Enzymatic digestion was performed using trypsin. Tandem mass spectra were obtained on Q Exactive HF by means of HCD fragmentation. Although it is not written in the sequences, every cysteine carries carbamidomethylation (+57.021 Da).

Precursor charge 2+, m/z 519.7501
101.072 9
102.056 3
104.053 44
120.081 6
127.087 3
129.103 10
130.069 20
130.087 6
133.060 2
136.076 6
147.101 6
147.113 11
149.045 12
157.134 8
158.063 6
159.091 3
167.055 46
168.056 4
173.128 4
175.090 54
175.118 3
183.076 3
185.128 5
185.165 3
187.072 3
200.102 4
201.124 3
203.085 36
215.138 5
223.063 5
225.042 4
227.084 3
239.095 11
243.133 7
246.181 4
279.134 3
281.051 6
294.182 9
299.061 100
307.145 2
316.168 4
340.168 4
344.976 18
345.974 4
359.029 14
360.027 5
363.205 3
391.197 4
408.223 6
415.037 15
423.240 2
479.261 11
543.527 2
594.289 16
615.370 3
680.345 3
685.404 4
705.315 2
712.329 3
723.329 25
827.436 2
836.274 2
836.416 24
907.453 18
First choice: MALEDANFK (0.99)
Modifications: none; Theoretical neutral mass: 1037.4852 Da; Precursor mass error: +0.4 ppm; Matched intensity: 47%; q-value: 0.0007; Observed mass: 1037.486 Da
Annotated peaks: 147.113 is y1, 294.182 is y2, 408.223 is y3, 479.261 is y4, 594.289 is y5, 723.329 is y6, 836.416 is y7, 907.453 is y8, 203.085 is b2, 316.168 is b3, 129.103 is y1-H2O, 130.087 is y1-NH3, 391.197 is y3-NH3, 705.315 is y6-H2O, 175.090 is a2, 157.134 is internal AL-CO, 185.128 is internal AL, 187.072 is internal DA, 215.138 is internal LE-CO, 243.133 is internal LE, 102.056 is imm(E), 104.053 is imm(M), 120.081 is imm(F)